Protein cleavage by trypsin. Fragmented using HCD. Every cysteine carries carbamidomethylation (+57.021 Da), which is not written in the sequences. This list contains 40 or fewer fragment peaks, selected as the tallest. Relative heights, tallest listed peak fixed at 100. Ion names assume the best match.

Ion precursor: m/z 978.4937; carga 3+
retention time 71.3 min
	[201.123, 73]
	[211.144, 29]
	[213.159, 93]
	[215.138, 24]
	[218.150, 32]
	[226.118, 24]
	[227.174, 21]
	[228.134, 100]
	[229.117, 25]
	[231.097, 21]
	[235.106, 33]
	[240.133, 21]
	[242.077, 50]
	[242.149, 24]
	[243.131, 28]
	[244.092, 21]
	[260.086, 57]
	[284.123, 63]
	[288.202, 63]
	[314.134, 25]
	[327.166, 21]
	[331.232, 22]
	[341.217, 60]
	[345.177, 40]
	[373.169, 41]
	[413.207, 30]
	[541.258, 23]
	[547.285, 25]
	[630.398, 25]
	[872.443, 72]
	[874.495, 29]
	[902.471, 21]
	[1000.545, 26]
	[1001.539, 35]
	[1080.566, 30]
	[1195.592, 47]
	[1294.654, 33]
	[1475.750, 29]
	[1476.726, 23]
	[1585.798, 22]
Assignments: 228.134 = internal GAV, 242.077 = b3-H2O, 242.149 = internal LGA, 260.086 = b3, 341.217 = internal LGAV, 345.177 = y3-NH3, 373.169 = b4, 547.285 = y5, 872.443 = y8, 1000.545 = y9, 1475.750 = y14
Candidates: {"GSDILGAVTETVSDIGSSMIKPIDNANTK": "60%"}
Observed mass: 2932.459 Da